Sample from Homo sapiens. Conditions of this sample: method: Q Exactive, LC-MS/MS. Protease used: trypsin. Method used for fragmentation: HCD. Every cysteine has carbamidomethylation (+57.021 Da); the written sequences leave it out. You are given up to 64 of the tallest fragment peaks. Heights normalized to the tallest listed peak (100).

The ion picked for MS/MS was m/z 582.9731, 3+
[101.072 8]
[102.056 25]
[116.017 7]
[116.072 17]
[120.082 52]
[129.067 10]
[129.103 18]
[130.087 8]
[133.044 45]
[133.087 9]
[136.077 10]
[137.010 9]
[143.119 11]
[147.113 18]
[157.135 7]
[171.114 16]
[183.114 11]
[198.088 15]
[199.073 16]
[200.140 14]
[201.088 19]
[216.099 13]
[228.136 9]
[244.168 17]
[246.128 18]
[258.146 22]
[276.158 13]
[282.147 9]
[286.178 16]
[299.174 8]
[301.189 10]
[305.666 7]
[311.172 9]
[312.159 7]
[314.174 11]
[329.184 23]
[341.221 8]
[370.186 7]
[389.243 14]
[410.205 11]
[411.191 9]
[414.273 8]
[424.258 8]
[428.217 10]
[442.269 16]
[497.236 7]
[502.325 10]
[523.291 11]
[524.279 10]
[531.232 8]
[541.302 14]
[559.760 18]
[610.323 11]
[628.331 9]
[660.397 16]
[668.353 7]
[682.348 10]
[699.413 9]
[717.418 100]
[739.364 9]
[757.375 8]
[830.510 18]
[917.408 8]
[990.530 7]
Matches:
1. QVAELSECIGSALIQ[Deamidated]K - 0.99
Formula: C74H127N19O27S
Theoretical neutral mass: 1745.8870 Da
Precursor error: +6.0 ppm
Backbone bonds with an ion: 13 of 15
Source protein: Long-chain-fatty-acid--CoA ligase 1 (ACSL1, P33121)
Organism: Homo sapiens
Residues the ladder does not order: Q1-V2, S11-A12
Ions assigned:
y1+: 147.113
y2+: 276.158
y3+: 389.243
y4+: 502.325
y6+: 660.397
y7+: 717.418
y8+: 830.510
y9+: 990.530
b2+: 228.136
b3+: 299.174
b4+: 428.217
b5+: 541.302
b6+: 628.331
b7+: 757.375
b8+: 917.408
y1-H2O+: 129.103
y1-NH3+: 130.087
y2-H2O+: 258.146
y7-H2O+: 699.413
b3-NH3+: 282.147
b4-H2O+: 410.205
b4-NH3+: 411.191
b5-H2O+: 523.291
b5-NH3+: 524.279
b6-H2O+: 610.323
b7-H2O+: 739.364
a1+: 101.072
a2+: 200.140
VA-CO internal: 143.119
VA internal: 171.114
GSA-H2O internal: 198.088
AE internal: 201.088
GSA internal: 216.099
AEL internal: 314.174
IGSA internal: 329.184
imm(E): 102.056
imm(C(cam)): 133.044